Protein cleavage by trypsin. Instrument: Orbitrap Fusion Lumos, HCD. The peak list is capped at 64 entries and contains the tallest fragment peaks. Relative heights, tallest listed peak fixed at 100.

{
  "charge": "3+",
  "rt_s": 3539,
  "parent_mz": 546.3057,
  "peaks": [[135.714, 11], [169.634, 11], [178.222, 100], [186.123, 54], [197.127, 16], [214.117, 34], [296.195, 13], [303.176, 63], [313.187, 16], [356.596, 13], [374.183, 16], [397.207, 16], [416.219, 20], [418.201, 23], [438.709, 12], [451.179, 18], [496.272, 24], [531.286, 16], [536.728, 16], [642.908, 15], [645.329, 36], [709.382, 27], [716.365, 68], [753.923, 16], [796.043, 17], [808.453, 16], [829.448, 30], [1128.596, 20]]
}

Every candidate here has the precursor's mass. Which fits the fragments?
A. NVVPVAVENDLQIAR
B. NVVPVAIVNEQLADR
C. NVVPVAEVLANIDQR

Candidate C, NVVPVAEVLANIDQR. For the b and y ions, the match counts are 5 for A, 3 for B and 11 for C.

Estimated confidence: confident
Annotated peaks:
| m/z | ion |
|---|---|
| 186.123 | a(2)+ |
| 197.127 | int(VP) |
| 214.117 | b(2)+ |
| 296.195 | int(VVP) |
| 303.176 | y(2)+ |
| 313.187 | b(3)+ |
| 397.207 | int(PVAE) |
| 418.201 | y(3)+ |
| 496.272 | int(PVAEV) |
| 531.286 | y(4)+ |
| 645.329 | y(5)+ |
| 709.382 | b(7)+ |
| 716.365 | y(6)+ |
| 808.453 | b(8)+ |
| 829.448 | y(7)+ |
| 1128.596 | y(10)+ |